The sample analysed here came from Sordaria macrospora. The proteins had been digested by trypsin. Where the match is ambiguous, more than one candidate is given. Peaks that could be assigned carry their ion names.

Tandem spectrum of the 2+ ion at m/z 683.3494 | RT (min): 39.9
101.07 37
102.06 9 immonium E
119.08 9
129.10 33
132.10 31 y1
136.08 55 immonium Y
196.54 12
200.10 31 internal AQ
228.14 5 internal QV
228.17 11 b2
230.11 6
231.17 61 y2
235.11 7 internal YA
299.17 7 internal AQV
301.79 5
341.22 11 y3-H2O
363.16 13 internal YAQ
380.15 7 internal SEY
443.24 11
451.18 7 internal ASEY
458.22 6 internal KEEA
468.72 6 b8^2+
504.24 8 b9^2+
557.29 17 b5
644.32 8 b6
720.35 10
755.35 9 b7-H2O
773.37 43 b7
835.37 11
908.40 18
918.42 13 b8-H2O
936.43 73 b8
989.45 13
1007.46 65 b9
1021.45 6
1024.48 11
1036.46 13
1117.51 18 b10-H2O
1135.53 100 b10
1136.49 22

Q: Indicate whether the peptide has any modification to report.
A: No.

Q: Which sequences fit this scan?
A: {"VKEEASEYAQVL": "98%"}